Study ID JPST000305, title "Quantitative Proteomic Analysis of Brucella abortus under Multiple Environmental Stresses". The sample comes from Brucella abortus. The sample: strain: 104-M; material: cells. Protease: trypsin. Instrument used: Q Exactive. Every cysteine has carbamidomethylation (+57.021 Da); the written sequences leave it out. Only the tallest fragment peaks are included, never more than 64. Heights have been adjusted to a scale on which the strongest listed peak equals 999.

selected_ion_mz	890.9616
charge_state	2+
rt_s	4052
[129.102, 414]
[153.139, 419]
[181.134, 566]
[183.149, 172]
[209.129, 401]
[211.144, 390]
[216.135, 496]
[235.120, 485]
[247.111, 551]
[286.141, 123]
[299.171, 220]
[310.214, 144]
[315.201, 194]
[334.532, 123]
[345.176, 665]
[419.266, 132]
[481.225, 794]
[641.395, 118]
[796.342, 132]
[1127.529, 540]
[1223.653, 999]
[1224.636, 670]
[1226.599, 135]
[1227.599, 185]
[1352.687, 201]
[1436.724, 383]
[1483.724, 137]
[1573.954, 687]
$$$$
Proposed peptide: SKEPIVFLAWEPHPM
Reliability: secure
Next best: none in contention
Modifications: none
Chemical formula: C85H125N19O21S
Monoisotopic mass: 1779.9018 Da
Precursor error: +3.8 ppm
Matched intensity: 38%
Backbone bonds with an ion: 7 of 14
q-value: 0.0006
From protein: Hypothetical glycine betaine/L-proline ABC transporter, periplasmic glycine betaine-binding protein (BruAb1_1566, Q57BU2)
Position in protein: 200-214
Taxon: Brucella abortus
Neutral mass: 1779.909 Da
Order not shown by the fragments: S1-K2, P4-I5, F7-A9, W10-E11, P12-H13, P14-M15
Fragment matches:
- b2, 216.135
- y2, 247.111
- internal-PIV, 310.214
- b3, 345.176
- y4, 481.225
- y6, 796.342
- y9, 1127.529
- y10, 1226.599
- y10 13C, 1227.599
- y12, 1436.724